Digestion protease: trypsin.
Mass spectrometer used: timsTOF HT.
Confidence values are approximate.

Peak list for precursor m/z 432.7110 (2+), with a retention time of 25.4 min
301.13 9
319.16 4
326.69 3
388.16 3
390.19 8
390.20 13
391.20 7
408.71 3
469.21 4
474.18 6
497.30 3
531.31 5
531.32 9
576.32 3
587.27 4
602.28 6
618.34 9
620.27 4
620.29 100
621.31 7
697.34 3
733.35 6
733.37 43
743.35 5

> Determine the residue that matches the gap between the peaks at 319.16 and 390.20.
The gap is 71.04, which matches alanine (A), residue mass 71.04.

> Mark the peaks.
[(319.16, "y3"), (390.20, "y4"), (620.29, "y6"), (733.37, "y7"), (602.28, "y6-18")]

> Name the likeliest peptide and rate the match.
MITEAGDK
Confidence: 0.95

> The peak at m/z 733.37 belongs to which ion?
The peak at m/z 733.37 is y7: the last 7 residues (ITEAGDK), charge 1+.

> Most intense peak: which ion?
The ion at m/z 620.29 is y6, corresponding to the last 6 residues (TEAGDK), charge 1+.

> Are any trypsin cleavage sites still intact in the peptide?
It has none.